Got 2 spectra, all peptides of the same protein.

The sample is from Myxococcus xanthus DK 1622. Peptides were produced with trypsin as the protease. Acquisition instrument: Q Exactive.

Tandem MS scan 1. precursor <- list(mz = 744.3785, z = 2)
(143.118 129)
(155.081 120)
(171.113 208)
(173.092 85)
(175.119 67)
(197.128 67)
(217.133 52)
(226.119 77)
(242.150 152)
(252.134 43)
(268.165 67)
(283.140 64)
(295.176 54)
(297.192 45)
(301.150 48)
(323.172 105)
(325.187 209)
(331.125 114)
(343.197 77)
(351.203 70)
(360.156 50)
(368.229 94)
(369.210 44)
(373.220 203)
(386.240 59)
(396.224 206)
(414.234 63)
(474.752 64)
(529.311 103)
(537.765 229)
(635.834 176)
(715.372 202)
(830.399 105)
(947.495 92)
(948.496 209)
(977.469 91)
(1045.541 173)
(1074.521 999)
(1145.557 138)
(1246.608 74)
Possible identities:
1. GLATAPFDGEGVPTR [0.99]
Peak annotations: y1 (175.119), y3 (373.220), y5 (529.311), y7 (715.372), y9 (977.469), y10 (1074.521), y10++ (537.765), y11 (1145.557), y12 (1246.608), b2 (171.113), b3 (242.150), b4 (343.197), b5 (414.234), b9 (830.399), b4-H2O (325.187), b5-H2O (396.224), a2 (143.118), a5 (386.240), AT-H2O internal (155.081), AT internal (173.092), VP internal (197.128), PFD internal (360.156)

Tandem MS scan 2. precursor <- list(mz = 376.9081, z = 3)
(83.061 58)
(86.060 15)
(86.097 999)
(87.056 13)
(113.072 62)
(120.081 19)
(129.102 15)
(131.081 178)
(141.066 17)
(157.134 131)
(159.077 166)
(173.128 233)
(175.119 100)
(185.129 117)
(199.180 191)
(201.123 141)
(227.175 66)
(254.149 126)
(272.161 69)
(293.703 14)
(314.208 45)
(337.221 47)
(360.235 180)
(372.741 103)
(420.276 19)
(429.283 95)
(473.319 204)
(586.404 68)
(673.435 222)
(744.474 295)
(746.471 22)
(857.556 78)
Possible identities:
1. ASLLASLLGKR [0.99]
Peak annotations: y1 (175.119), y3 (360.235), y4 (473.319), y5 (586.404), y5++ (293.703), y6 (673.435), y6++ (337.221), y7 (744.474), y7++ (372.741), y8 (857.556), y8++ (429.283), b2 (159.077), b3 (272.161), y8-H2O++ (420.276), b2-H2O (141.066), b3-H2O (254.149), a2 (131.081), LA-CO internal (157.134), SL-CO internal (173.128), LA internal (185.129), LL-CO internal (199.180), SL internal (201.123), LL internal (227.175), SLL internal (314.208), Imm-L/I (86.097)

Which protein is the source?
PmbA/tldD protein (MXAN_2518, Q1D9D6).

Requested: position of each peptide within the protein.
ASLLASLLGKR (261-271), GLATAPFDGEGVPTR (288-302).

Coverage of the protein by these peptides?
6% of the sequence (26 out of 448 residues).